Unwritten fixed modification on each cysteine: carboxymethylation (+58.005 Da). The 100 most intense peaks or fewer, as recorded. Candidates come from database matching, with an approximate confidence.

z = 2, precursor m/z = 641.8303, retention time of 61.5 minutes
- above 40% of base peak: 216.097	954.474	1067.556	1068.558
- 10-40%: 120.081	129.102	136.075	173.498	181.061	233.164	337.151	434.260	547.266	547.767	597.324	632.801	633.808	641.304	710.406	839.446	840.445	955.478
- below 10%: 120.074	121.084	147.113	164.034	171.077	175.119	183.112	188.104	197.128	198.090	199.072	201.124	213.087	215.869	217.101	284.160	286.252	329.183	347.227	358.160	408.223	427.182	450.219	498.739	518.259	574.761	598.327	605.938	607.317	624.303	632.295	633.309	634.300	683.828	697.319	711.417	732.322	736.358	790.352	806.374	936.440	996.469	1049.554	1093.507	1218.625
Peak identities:
y1 147.113
y3 347.227
y4 434.260
y5 597.324
y6 710.406
y7 839.446
y8 954.474
y9 1067.556
b2 216.097
b3 329.183
b8 936.440
y1-H2O 129.102
y9-H2O 1049.554
b2-H2O 198.090
b2-NH3 199.072
b4-NH3 427.182
a2 188.104
internal TV-H2O 183.112
internal TV 201.124
internal IDE 358.160
immonium Y 136.075
b2 iso1 217.101
y5 iso1 598.327
y7 iso1 840.445
y8 iso1 955.478
y9 iso1 1068.558
Proposed sequence: SQIDELYSTVK (99%)
PTMs: none; Chemical formula: C56H91N13O21; Error: +0.6 ppm; Explained intensity: 60%; Bonds covered: 8 of 10; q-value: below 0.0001; Stretches of unproven order: S1-Q2, T9-V10

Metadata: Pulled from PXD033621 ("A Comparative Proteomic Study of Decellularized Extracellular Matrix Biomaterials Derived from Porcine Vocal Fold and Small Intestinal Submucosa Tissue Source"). The sample originates from Sus scrofa. Sample details: material: vocal fold; treatment: native (not decellularized). Digestion enzyme: trypsin. Instrument used: Orbitrap Fusion.